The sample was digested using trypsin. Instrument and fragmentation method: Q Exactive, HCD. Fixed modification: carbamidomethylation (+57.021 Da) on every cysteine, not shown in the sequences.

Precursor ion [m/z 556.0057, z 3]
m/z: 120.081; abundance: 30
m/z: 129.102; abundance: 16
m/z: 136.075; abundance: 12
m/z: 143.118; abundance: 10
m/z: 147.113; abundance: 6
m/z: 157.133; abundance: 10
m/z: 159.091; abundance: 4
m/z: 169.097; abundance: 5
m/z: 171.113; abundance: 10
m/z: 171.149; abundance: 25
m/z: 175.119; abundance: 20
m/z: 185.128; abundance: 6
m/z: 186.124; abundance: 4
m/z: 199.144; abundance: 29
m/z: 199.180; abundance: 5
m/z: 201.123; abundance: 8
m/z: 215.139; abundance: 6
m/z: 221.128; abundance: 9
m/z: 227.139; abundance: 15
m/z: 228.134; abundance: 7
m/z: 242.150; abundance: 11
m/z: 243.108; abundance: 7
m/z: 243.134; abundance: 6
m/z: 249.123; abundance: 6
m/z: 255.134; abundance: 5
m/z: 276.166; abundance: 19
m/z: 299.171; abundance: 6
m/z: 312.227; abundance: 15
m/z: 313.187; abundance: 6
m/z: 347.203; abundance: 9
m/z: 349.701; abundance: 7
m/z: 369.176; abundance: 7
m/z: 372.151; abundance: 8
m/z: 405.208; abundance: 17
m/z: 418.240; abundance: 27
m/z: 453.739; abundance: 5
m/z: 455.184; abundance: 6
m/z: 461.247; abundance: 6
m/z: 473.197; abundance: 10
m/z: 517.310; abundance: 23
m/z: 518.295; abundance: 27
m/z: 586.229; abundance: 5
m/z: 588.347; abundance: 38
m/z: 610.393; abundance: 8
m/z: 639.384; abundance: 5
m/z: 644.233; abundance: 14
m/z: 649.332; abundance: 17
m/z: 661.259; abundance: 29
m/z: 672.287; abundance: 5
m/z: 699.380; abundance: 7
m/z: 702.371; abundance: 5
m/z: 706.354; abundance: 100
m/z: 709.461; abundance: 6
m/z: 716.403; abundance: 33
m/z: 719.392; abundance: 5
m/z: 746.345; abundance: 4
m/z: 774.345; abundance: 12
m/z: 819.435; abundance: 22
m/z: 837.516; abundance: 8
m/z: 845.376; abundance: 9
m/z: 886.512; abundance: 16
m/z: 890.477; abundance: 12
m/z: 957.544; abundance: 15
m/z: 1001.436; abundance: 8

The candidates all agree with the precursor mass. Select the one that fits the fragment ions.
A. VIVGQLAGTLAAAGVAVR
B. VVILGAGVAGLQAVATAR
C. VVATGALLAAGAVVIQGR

Option: B; peptide: VVILGAGVAGLQAVATAR. The b and y ions that match come to 3 for A, 13 for B and 2 for C.

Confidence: 99%
Marked peaks: 588.347 y6; 716.403 y7; 199.144 b2; 418.240 y4; 171.149 a2; 517.310 y5; 175.119 y1; 886.512 y9; 957.544 y10; 312.227 b3; 242.150 int LGA; 347.203 y3; 610.393 b7; 837.516 b10; 699.380 y7-NH3; 349.701 y7-H2O^2; 228.134 int AGV; 709.461 b8; 299.171 int GLQ; 313.187 int LQA